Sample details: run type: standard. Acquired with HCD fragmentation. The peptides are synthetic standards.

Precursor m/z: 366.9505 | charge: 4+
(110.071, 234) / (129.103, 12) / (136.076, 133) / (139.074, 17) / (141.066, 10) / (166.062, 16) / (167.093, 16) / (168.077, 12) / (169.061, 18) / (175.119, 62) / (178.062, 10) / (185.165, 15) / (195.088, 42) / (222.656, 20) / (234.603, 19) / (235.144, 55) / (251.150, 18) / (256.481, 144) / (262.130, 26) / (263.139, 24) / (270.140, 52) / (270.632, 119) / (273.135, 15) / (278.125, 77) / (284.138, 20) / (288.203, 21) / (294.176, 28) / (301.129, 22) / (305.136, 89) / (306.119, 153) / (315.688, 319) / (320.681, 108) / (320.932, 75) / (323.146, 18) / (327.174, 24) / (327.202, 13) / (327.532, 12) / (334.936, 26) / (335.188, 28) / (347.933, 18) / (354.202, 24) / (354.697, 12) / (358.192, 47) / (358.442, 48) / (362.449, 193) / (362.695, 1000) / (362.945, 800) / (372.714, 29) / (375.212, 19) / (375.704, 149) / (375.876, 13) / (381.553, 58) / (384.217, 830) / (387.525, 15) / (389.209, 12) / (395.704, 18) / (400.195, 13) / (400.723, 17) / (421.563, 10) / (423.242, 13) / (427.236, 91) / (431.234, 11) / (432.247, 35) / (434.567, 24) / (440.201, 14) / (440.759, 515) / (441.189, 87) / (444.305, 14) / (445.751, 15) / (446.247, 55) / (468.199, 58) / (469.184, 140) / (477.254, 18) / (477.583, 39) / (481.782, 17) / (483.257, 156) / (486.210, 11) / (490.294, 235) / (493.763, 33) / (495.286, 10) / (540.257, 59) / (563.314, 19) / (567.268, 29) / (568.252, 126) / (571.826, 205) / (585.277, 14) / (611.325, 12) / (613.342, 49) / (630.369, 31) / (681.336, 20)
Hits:
- QGHYVIHGERLR (prob. 99%)
Calculated mass: 1463.7746 Da; Error: -1.1 ppm; Bonds covered: 10 of 11; Order taken from the database: G8-E9
Assignments: 110.07 Imm-H, 136.08 Imm-Y, 167.09 int GH-CO, 168.08 b2-H2O, 169.06 b2-NH3, 175.12 y1, 195.09 int GH, 222.66 y3++, 234.60 b4-H2O++, 235.14 int YV-CO, 251.15 int IH, 256.48 y6+++, 263.14 int YV, 273.14 int HY-CO, 284.14 b5-H2O++, 288.20 y2, 294.18 y7+++, 301.13 int HY, 305.14 b3-H2O, 306.12 b3-NH3, 315.69 y5++, 320.68 y10++++, 320.93 y10++++ isotope, 323.15 b3, 327.20 y8+++, 334.94 y11++++, 335.19 y11++++ isotope, 362.45 p-H2O++++, 362.70 p-NH3++++, 362.95 p-NH3++++ isotope, 375.21 y6-H2O++, 375.70 y6-NH3++, 381.55 y9+++, 384.22 y6++, 400.20 int HYV, 427.24 y10+++, 432.25 y7-NH3++, 440.76 y7++, 444.31 y3, 446.25 y11+++, 468.20 b4-H2O, 469.18 b4-NH3, 481.78 y8-NH3++, 486.21 b4, 490.29 y8++, 563.31 y9-NH3++, 567.27 b5-H2O, 568.25 b5-NH3, 571.83 y9++, 585.28 b5, 613.34 y5-NH3, 630.37 y5, 681.34 b6-NH3